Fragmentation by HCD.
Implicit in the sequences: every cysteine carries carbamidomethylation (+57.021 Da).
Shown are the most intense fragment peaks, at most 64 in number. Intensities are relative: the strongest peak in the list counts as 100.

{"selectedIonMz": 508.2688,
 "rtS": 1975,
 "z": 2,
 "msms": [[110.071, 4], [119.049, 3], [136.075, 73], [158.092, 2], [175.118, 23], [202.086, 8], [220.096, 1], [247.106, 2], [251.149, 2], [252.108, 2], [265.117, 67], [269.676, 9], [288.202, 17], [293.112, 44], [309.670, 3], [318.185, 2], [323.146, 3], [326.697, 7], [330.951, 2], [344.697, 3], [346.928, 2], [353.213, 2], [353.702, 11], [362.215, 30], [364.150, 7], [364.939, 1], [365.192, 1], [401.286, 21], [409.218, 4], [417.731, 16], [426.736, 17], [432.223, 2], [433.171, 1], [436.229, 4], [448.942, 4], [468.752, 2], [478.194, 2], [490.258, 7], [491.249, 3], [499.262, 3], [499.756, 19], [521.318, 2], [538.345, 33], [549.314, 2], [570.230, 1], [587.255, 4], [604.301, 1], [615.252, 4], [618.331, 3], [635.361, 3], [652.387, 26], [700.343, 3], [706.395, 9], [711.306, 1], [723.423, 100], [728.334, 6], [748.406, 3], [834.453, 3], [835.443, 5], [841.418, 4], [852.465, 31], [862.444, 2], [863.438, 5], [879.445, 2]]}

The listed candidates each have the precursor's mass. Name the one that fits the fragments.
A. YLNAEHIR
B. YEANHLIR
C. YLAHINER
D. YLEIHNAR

Best fit: B
Compare the matched b and y ions: 6 for A, 17 for B, 4 for C and 4 for D.

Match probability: 99%
Peak annotations: 110.071 immonium H; 136.075 immonium Y; 158.092 y1-NH3; 175.118 y1; 251.149 int. HL; 252.108 int. NH; 265.117 a2; 269.676 y4++; 288.202 y2; 293.112 b2; 318.185 y5-NH3++; 323.146 int. ANH; 326.697 y5++; 353.702 y6-NH3++; 362.215 y6++; 364.150 b3; 365.192 int. NHL; 401.286 y3; 417.731 y7-H2O++; 426.736 y7++; 436.229 int. ANHL; 478.194 b4; 499.262 precursor-H2O++; 499.756 precursor-NH3++; 521.318 y4-NH3; 538.345 y4; 587.255 a5; 615.252 b5; 635.361 y5-NH3; 652.387 y5; 700.343 a6; 706.395 y6-NH3; 711.306 b6-NH3; 723.423 y6; 728.334 b6; 834.453 y7-H2O; 835.443 y7-NH3; 841.418 b7; 852.465 y7